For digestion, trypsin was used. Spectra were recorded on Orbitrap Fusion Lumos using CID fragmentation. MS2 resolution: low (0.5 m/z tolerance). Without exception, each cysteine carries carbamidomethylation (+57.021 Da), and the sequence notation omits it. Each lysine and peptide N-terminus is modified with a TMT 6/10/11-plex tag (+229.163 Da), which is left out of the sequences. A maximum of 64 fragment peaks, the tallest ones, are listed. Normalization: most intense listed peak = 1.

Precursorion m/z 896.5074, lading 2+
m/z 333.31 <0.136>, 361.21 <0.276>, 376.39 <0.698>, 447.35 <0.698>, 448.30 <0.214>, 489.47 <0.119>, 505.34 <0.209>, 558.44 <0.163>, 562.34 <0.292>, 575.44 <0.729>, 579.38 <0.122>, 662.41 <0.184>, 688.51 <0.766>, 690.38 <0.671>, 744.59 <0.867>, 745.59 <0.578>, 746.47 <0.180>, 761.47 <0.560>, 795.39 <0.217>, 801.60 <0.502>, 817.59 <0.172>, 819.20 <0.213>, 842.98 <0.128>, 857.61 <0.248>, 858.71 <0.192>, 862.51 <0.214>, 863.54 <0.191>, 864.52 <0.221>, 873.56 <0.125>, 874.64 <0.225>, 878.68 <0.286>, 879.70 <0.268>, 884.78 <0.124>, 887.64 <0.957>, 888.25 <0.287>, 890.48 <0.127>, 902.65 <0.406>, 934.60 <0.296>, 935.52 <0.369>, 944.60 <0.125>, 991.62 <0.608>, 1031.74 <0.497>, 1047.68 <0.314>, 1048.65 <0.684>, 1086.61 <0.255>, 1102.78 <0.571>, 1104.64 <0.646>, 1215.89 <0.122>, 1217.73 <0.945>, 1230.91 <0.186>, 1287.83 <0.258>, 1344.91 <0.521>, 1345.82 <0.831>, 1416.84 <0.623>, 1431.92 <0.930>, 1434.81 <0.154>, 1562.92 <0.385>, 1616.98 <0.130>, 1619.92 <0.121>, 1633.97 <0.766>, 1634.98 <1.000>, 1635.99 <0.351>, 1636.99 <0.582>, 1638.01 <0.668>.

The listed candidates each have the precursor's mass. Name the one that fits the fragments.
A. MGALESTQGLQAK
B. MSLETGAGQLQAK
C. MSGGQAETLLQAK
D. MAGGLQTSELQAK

C
Counting the matched b and y ions gives 14 for A, 16 for B, 23 for C and 13 for D.

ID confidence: almost certain, 99%
Labelled peaks:
| m/z | ion |
|---|---|
| 333.31 | a1 |
| 361.21 | b1 |
| 376.39 | y1 |
| 447.35 | y2 |
| 448.30 | b2 |
| 505.34 | b3 |
| 558.44 | y3-NH3 |
| 562.34 | b4 |
| 575.44 | y3 |
| 662.41 | a5 |
| 688.51 | y4 |
| 690.38 | b5 |
| 761.47 | b6 |
| 801.60 | y5 |
| 862.51 | a7 |
| 873.56 | b7-NH3 |
| 887.64 | p-H2O²⁺ |
| 890.48 | b7 |
| 902.65 | y6 |
| 991.62 | b8 |
| 1031.74 | y7 |
| 1086.61 | b9-H2O |
| 1102.78 | y8 |
| 1104.64 | b9 |
| 1217.73 | b10 |
| 1230.91 | y9 |
| 1287.83 | y10 |
| 1344.91 | y11 |
| 1345.82 | b11 |
| 1416.84 | b12 |
| 1431.92 | y12 |